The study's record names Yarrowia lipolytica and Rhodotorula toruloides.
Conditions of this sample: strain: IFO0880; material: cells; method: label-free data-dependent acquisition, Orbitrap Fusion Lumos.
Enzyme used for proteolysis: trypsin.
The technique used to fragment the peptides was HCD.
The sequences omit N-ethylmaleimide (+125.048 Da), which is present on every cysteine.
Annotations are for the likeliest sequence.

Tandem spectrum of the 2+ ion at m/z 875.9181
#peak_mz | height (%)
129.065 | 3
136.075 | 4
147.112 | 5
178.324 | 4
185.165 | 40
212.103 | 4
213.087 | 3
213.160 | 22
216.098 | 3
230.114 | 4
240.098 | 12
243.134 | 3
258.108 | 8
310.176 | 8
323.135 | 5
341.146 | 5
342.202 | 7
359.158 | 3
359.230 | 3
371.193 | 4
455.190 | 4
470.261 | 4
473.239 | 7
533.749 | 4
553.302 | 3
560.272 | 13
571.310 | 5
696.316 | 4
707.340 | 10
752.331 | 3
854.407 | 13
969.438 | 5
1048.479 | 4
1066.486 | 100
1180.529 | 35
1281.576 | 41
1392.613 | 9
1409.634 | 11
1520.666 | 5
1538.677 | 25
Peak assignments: y1 (147.112), y2 (310.176), y3 (473.239), y4 (560.272), y5 (707.340), y6 (854.407), y7 (969.438), y8 (1066.486), y8^2 (533.749), y9 (1180.529), y10 (1281.576), y11 (1409.634), y12 (1538.677), b2 (213.160), b3 (342.202), b4 (470.261), b5 (571.310), y8-18 (1048.479), y11-17 (1392.613), y11-18^2 (696.316), y12-18 (1520.666), b5-18 (553.302), a2 (185.165), int NP (212.103), int PD (213.087), int TN (216.098), int QT (230.114), int EQ-18 (240.098), int IE (243.134), int EQ (258.108), int EQT-18 (341.146), int EQT (359.158), int IEQ (371.193), Y immonium (136.075)
Candidate: VIEQTNPDFFSYYK
P(correct): 99%
Formula: C83H115N17O25; Precursor error: -1.9 ppm; Neutral mass: 1749.822 Da; Residues whose order the peaks leave open: V1-I2